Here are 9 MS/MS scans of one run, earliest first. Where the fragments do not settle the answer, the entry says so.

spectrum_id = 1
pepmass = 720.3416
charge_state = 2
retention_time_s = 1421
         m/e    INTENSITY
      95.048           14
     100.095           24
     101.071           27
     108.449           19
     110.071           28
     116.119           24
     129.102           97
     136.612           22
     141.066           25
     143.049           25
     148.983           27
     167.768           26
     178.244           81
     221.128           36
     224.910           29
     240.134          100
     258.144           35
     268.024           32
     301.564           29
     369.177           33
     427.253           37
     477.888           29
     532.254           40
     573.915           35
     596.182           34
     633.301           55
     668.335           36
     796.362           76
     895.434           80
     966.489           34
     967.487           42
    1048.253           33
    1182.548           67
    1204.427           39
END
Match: EKESAVYTPM[Dioxidation]PR
Certainty: high, 85%
Identified fragments: [(240.13, "b2-H2O"), (258.14, "b2"), (369.18, "b3-H2O"), (532.25, "y4"), (633.30, "y5"), (796.36, "y6"), (895.43, "y7"), (1182.55, "y10")]

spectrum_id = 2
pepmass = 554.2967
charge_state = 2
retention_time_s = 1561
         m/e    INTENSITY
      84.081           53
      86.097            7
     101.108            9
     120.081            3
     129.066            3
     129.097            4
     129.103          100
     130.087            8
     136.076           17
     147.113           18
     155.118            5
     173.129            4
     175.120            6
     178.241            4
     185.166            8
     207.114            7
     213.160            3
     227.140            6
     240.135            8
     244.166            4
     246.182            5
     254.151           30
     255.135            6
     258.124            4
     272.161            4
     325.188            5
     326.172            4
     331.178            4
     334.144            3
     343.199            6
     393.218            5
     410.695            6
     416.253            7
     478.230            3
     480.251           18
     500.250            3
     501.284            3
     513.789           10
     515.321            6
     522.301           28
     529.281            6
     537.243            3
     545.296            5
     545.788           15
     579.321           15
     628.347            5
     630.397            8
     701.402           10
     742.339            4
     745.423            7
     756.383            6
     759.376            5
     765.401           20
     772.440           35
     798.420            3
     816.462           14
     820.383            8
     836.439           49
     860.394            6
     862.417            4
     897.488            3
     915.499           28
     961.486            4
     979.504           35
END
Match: KE[Methyl]AWVSM[Oxidation]VK
Certainty: high, 90%
Identified fragments: [(84.08, "Imm-K-NH3"), (101.11, "a1"), (129.10, "y1-H2O"), (130.09, "y1-NH3"), (147.11, "y1"), (244.17, "a2"), (246.18, "y2"), (254.15, "b2-H2O"), (255.14, "b2-NH3"), (272.16, "b2"), (325.19, "b3-H2O"), (326.17, "b3-NH3"), (334.14, "int(VSM[Oxidation])"), (343.20, "b3"), (393.22, "y3"), (416.25, "y4-CH4SO"), (480.25, "y4"), (500.25, "int(E[Methyl]AWV)"), (501.28, "a4"), (515.32, "y5-CH4SO"), (522.30, "precursor-CH4SO(2+)"), (529.28, "b4"), (545.30, "precursor-H2O(2+)"), (545.79, "precursor-NH3(2+)"), (579.32, "y5"), (628.35, "b5"), (701.40, "y6-CH4SO"), (765.40, "y6"), (772.44, "y7-CH4SO"), (798.42, "b7-CH4SO"), (836.44, "y7"), (862.42, "b7"), (897.49, "b8-CH4SO"), (915.50, "y8-CH4SO"), (961.49, "b8"), (979.50, "y8")]

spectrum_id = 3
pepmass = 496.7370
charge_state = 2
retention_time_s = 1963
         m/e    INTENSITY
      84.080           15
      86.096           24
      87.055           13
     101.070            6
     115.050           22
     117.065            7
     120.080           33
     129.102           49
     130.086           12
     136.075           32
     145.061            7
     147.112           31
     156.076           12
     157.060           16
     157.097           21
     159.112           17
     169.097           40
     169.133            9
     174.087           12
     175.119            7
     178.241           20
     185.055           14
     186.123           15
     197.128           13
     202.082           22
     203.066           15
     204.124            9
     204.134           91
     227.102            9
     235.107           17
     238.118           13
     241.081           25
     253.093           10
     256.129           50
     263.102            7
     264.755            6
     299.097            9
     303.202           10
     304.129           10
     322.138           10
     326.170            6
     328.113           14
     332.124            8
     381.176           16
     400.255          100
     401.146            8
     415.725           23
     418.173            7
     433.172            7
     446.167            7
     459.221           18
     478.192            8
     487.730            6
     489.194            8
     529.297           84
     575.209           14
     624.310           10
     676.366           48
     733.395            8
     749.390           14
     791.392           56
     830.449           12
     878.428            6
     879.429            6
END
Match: no reliable match

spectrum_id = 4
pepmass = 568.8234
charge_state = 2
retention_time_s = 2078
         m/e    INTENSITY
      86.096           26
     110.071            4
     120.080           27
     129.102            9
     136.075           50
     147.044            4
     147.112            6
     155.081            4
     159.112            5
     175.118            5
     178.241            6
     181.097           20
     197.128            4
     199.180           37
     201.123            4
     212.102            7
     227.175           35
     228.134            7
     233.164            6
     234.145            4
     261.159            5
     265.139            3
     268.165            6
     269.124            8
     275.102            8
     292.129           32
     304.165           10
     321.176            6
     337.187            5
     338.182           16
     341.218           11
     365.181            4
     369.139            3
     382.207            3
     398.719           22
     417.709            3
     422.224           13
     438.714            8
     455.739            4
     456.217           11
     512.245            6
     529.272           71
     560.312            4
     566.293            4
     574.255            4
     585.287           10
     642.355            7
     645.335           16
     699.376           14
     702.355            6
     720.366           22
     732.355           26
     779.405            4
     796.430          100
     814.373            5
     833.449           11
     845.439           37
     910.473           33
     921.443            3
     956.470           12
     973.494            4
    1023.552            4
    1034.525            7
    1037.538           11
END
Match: ILNPGIPE[Methyl]NR
Certainty: high, 85%
Identified fragments: [(86.10, "Imm-L/I"), (155.08, "int(PG)"), (175.12, "y1"), (199.18, "a2"), (212.10, "int(NP)"), (227.18, "b2"), (228.13, "int(LN)"), (268.17, "int(PGI)"), (269.12, "int(NPG)"), (341.22, "b3"), (382.21, "int(LNPG)"), (398.72, "y7(2+)"), (455.74, "y8(2+)"), (512.25, "y4-NH3"), (529.27, "y4"), (560.31, "precursor-NH3(2+)"), (642.36, "y5"), (699.38, "y6"), (779.41, "y7-NH3"), (796.43, "y7"), (910.47, "y8"), (1023.55, "y9")]

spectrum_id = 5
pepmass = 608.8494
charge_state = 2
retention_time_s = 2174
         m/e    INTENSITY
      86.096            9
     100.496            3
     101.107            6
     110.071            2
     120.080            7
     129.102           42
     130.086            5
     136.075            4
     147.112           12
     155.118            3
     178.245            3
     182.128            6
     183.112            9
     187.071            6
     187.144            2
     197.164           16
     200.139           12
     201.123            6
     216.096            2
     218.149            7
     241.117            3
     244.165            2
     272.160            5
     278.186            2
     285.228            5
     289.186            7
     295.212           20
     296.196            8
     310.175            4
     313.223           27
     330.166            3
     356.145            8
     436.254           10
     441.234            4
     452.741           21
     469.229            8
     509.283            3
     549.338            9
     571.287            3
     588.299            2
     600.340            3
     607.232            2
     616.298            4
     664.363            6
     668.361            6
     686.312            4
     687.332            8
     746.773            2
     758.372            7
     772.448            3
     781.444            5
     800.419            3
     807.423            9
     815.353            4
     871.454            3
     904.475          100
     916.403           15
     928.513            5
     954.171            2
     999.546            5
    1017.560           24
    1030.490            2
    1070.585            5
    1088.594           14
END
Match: KALPE[Methyl]DIFAAK
Certainty: high, 90%
Identified fragments: [(86.10, "Imm-L/I"), (101.11, "a1"), (120.08, "Imm-F"), (129.10, "y1-H2O"), (130.09, "y1-NH3"), (147.11, "y1"), (182.13, "b2-H2O"), (183.11, "b2-NH3"), (200.14, "b2"), (201.12, "y2-NH3"), (218.15, "y2"), (241.12, "int(PE[Methyl])"), (272.16, "y3-NH3"), (285.23, "a3"), (289.19, "y3"), (295.21, "b3-H2O"), (296.20, "b3-NH3"), (313.22, "b3"), (356.15, "int(PE[Methyl]D)"), (436.25, "y4"), (452.74, "y8(2+)"), (469.23, "int(LPE[Methyl]D)"), (509.28, "y9(2+)"), (549.34, "y5"), (600.34, "precursor-NH3(2+)"), (616.30, "int(PE[Methyl]DIF)"), (664.36, "y6"), (668.36, "b6"), (687.33, "int(PE[Methyl]DIFA)"), (781.44, "b7"), (807.42, "y7"), (904.48, "y8"), (928.51, "b8"), (999.55, "b9"), (1017.56, "y9"), (1070.59, "b10"), (1088.59, "y10")]

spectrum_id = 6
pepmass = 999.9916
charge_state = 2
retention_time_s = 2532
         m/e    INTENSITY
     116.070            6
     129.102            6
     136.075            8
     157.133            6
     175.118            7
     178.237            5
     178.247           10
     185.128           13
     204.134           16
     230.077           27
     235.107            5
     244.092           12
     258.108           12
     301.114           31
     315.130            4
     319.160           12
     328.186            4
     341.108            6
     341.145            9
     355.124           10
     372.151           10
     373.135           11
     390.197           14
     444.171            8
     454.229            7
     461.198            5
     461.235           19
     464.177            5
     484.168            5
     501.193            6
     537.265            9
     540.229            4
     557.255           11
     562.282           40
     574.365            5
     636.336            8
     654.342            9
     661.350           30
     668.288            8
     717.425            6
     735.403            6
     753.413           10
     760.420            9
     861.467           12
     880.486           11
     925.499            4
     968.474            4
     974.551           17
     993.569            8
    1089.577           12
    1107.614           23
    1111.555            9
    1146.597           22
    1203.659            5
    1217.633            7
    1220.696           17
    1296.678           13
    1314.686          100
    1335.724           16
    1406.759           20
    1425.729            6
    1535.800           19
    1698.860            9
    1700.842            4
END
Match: unknown

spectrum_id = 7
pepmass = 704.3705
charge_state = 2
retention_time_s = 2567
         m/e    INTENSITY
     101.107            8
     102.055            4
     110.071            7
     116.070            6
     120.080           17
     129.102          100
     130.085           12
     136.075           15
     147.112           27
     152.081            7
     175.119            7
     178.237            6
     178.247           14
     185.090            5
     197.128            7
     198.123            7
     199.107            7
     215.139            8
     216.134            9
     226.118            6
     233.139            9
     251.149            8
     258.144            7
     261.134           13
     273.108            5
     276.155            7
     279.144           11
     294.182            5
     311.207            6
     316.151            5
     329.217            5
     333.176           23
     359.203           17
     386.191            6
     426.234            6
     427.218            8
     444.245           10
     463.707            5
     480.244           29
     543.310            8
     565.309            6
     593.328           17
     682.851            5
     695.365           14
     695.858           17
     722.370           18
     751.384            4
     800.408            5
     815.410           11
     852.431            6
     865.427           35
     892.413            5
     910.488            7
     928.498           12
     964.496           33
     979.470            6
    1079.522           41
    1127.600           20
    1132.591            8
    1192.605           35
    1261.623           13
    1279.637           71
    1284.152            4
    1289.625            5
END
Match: KSLDVE[Methyl]ELFGEK
Certainty: high, 85%
Identified fragments: [(101.11, "a1"), (102.06, "Imm-E"), (120.08, "Imm-F"), (129.10, "y1-H2O"), (130.09, "y1-NH3"), (147.11, "y1"), (198.12, "b2-H2O"), (199.11, "b2-NH3"), (216.13, "b2"), (258.14, "y2-H2O"), (273.11, "int(E[Methyl]E)"), (276.16, "y2"), (311.21, "b3-H2O"), (316.15, "y3-NH3"), (329.22, "b3"), (333.18, "y3"), (386.19, "int(E[Methyl]EL)"), (426.23, "b4-H2O"), (427.22, "b4-NH3"), (444.25, "b4"), (480.24, "y4"), (543.31, "b5"), (593.33, "y5"), (695.37, "precursor-H2O(2+)"), (695.86, "precursor-NH3(2+)"), (722.37, "y6"), (815.41, "b7"), (865.43, "y7"), (910.49, "b8-H2O"), (928.50, "b8"), (964.50, "y8"), (1079.52, "y9"), (1132.59, "b10"), (1192.61, "y10"), (1261.62, "b11"), (1279.64, "y11")]

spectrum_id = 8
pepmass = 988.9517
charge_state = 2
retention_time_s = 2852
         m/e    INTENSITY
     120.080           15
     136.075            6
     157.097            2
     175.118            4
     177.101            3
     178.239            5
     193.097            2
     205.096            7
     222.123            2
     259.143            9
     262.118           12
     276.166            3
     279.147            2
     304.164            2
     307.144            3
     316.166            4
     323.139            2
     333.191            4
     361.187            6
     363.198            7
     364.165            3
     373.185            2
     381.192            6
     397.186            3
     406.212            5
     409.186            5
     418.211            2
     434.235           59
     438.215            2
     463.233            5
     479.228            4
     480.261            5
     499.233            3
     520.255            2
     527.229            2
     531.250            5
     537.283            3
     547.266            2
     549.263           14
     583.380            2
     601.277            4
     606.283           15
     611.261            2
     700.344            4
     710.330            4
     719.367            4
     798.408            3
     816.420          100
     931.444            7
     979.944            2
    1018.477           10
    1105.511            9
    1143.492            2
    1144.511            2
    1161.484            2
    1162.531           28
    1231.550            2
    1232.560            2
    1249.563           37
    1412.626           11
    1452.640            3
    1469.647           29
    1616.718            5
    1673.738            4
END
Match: VGFGFGYSGSSDPLGN[Deamidated]ASTR
Certainty: very high, 99%
Identified fragments: [(120.08, "Imm-F"), (136.08, "Imm-Y"), (157.10, "b2"), (175.12, "y1"), (177.10, "int(GF-CO)"), (205.10, "int(GF)"), (259.14, "y2-NH3"), (262.12, "int(GFG)"), (276.17, "y2"), (304.16, "b3"), (333.19, "a4"), (361.19, "b4"), (363.20, "y3"), (409.19, "int(GFGF)"), (434.24, "y4"), (531.25, "y5-H2O"), (547.27, "b6-H2O"), (549.26, "y5"), (606.28, "y6"), (710.33, "b7-H2O"), (719.37, "y7"), (798.41, "y8-H2O"), (816.42, "y8"), (931.44, "y9"), (979.94, "precursor-H2O(2+)"), (1018.48, "y10"), (1105.51, "y11"), (1144.51, "y12-H2O"), (1161.48, "b12"), (1162.53, "y12"), (1231.55, "y13-H2O"), (1232.56, "y13-H2O isotope"), (1249.56, "y13"), (1412.63, "y14"), (1469.65, "y15"), (1616.72, "y16"), (1673.74, "y17")]

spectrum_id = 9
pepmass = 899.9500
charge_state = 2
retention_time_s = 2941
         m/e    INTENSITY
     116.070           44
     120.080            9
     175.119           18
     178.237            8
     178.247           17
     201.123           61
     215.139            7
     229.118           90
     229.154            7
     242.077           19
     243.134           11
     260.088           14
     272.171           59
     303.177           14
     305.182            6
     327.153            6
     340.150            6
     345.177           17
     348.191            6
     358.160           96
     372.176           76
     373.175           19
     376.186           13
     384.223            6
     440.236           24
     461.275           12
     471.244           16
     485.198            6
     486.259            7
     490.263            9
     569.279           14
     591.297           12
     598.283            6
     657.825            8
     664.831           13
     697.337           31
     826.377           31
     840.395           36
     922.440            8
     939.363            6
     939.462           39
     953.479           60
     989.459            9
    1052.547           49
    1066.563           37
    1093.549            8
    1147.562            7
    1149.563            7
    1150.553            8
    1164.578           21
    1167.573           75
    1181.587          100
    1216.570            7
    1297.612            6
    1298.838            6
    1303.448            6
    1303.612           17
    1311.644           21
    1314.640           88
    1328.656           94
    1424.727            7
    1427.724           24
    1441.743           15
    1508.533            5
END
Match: no confident match

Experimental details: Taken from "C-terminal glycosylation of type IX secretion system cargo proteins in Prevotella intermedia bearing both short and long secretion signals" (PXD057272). Sample species: Prevotella intermedia ATCC 25611 = DSM 20706. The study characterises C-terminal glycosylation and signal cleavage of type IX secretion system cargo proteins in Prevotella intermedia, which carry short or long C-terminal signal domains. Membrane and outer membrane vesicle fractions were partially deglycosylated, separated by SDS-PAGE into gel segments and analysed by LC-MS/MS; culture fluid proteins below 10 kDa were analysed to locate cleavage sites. Sample details: strain: ATCC 25611; medium: brain-heart infusion and tryptic soy broth with hemin, vitamin K and cysteine; time: 24 h growth. Proteins were proteolysed with trypsin. Instrument: Orbitrap Fusion Lumos (fragmentation by HCD).